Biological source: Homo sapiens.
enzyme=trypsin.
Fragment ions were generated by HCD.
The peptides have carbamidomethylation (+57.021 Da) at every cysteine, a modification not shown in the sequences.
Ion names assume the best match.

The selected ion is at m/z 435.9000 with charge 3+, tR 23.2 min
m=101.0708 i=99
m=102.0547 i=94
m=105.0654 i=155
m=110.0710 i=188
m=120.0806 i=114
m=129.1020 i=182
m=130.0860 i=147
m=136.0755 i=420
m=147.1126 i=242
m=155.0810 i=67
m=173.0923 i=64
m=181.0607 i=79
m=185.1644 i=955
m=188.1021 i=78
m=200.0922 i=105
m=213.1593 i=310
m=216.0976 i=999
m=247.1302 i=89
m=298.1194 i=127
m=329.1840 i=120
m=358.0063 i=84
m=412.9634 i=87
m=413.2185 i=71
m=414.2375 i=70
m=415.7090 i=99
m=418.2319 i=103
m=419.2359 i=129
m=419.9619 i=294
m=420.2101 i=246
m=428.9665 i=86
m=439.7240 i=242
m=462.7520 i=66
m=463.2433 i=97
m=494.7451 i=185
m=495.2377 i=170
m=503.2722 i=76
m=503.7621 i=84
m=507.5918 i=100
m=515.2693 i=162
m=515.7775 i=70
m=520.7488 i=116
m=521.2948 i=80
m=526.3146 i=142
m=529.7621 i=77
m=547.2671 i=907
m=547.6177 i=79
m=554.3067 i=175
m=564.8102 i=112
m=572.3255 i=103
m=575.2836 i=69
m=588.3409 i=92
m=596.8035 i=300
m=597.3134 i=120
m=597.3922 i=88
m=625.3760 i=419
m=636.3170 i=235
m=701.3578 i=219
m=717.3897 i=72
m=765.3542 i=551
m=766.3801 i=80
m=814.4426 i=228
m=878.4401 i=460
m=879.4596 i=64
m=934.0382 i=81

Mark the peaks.
147.1126 is y1, 521.2948 is y4, 636.3170 is y5, 765.3542 is y6, 878.4401 is y7, 439.7240 is y7^2, 547.2671 is y9^2, 596.8035 is y10^2, 213.1593 is b2, 129.1020 is y1-H2O, 130.0860 is y1-NH3, 503.2722 is y4-H2O, 701.3578 is y6-CH4SO, 814.4426 is y7-CH4SO, 494.7451 is y8-H2O^2, 495.2377 is y8-NH3^2, 515.2693 is y9-CH4SO^2, 185.1644 is a2, 188.1021 is int(SQ-CO), 216.0976 is int(SQ), 329.1840 is int(SQI), 101.0708 is Q immonium, 102.0547 is E immonium

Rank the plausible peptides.
LVSQIEDAM[Oxidation]RK
Match confidence: 99%

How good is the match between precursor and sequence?
The deviation from the calculated m/z of 435.8992 is +1.8 ppm.

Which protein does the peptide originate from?
Mediator of RNA polymerase II transcription subunit 15 (MED15, Q96RN5), residues 19 to 29.